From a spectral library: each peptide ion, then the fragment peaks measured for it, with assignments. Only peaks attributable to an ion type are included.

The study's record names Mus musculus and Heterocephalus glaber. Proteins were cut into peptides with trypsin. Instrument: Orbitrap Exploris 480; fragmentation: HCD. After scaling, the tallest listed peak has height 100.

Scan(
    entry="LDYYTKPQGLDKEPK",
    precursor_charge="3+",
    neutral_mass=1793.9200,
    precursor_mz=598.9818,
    mzs=np.array([129.10, 136.08, 201.12, 227.14, 229.12, 244.17, 501.31, 506.28, 570.32, 620.85, 702.39, 766.39, 783.91, 841.42, 1011.56]),
    intensities=np.array([73, 100, 20, 9, 21, 34, 8, 17, 9, 13, 20, 10, 16, 20, 49]),
    label=["y1-H2O", "immonium Y", "a2", "y2-NH3", "b2", "y2", "y4", "y9++", "y10++", "y11++", "y12++", "b6-H2O", "y13++", "y14++", "y9"]
)
Match confidence: 99%

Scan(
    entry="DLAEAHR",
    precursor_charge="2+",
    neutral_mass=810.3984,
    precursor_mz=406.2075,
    mzs=np.array([110.07, 157.13, 173.09, 175.12, 181.11, 185.13, 201.09, 201.12, 209.10, 229.12, 247.63, 256.63, 292.15, 295.15, 300.16, 312.18, 338.14, 348.69, 366.19, 383.22, 409.18, 494.25, 512.26, 565.28, 566.27, 583.30]),
    intensities=np.array([3, 3, 3, 15, 1, 2, 4, 93, 1, 27, 3, 1, 9, 4, 4, 7, 2, 1, 2, 30, 2, 4, 38, 3, 6, 100]),
    label=["immonium H", "internal LA-CO", "internal AE-CO", "y1", "internal AH-CO", "internal LA", "internal AE", "a2", "internal AH", "b2", "y4-H2O++", "y4++", "y5++", "y2-NH3", "b3", "y2", "internal EAH", "y6++", "y3-NH3", "y3", "internal AEAH", "y4-H2O", "y4", "y5-H2O", "y5-NH3", "y5"]
)
Match confidence: 99%

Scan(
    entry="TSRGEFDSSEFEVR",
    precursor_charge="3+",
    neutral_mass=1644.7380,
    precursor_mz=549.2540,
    mzs=np.array([120.08, 175.12, 274.19, 277.12, 403.23, 513.25, 531.26, 650.33, 661.32, 678.33, 679.34, 748.36, 766.37, 793.35, 853.41, 880.39, 949.40, 968.44]),
    intensities=np.array([82, 40, 54, 14, 50, 13, 54, 17, 23, 24, 87, 13, 60, 100, 40, 24, 27, 18]),
    label=["immonium F", "y1", "y2", "internal EF", "y3", "b5-H2O", "b5", "a6", "y5-H2O", "b6", "y5", "y6-H2O", "y6", "b7", "y7", "b8", "b9-H2O", "y8"]
)
Match confidence: 99%

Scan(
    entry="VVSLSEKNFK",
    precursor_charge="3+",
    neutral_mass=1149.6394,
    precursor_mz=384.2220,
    mzs=np.array([129.10, 159.11, 171.15, 173.13, 187.11, 199.14, 201.12, 376.70, 408.22, 433.24, 459.22, 467.76, 476.76, 526.30, 536.32, 665.36, 752.39, 865.48, 952.51]),
    intensities=np.array([24, 10, 47, 84, 8, 8, 16, 19, 23, 18, 11, 13, 39, 16, 16, 19, 100, 24, 23]),
    label=["y1-H2O", "internal VS-CO", "a2", "internal SL-CO", "internal VS", "b2", "internal SL", "y6++", "y3", "y7++", "internal SEKN", "y8-H2O++", "y8++", "y9++", "y4", "y5", "y6", "y7", "y8"]
)
Match confidence: 99%

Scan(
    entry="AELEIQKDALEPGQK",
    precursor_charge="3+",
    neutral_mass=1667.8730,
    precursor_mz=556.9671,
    mzs=np.array([129.10, 130.09, 147.11, 155.08, 173.09, 201.09, 215.14, 225.12, 242.15, 243.13, 257.16, 258.14, 283.14, 314.17, 332.19, 412.22, 429.25, 443.22, 493.27, 540.28, 548.30, 548.79, 613.84, 667.34, 669.36, 671.37, 678.37, 734.90, 742.41, 857.44, 909.48, 927.49, 985.54, 1096.57, 1113.60, 1226.69]),
    intensities=np.array([29, 7, 13, 15, 65, 54, 21, 7, 9, 34, 5, 8, 12, 10, 6, 8, 100, 7, 11, 18, 14, 16, 14, 6, 14, 11, 14, 17, 14, 31, 6, 9, 25, 6, 8, 6]),
    label=["y1-H2O", "y1-NH3", "y1", "internal PG", "a2", "b2", "internal EL-CO", "internal EL-H2O", "internal IQ", "internal EL", "y2-H2O", "y2-NH3", "internal PGQ", "b3", "y3", "y4-NH3", "y4", "b4", "y9++", "y5-H2O", "y10-H2O++", "y10-NH3++", "y11++", "b6-NH3", "b12++", "y6", "y12++", "y13++", "y7", "y8", "b8-H2O", "b8", "y9", "y10-NH3", "y10", "y11"]
)
Match confidence: 99%

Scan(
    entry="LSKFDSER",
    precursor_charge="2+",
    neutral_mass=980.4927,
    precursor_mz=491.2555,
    mzs=np.array([112.09, 173.13, 175.12, 198.13, 201.12, 216.14, 304.16, 363.20, 373.19, 374.17, 382.69, 391.19, 425.71, 434.71, 476.28, 482.75, 506.22, 636.27, 653.29, 781.38, 868.42]),
    intensities=np.array([4, 10, 8, 3, 6, 17, 3, 2, 3, 3, 13, 47, 2, 26, 3, 3, 30, 3, 100, 24, 35]),
    label=["immonium R-NH3", "a2", "y1", "internal SK-H2O", "b2", "internal SK", "y2", "internal SKF", "y3-H2O", "y3-NH3", "y6-NH3++", "y3", "y7-H2O++", "y7++", "b4", "precursor-NH3++", "y4", "y5-NH3", "y5", "y6", "y7"]
)
Match confidence: 99%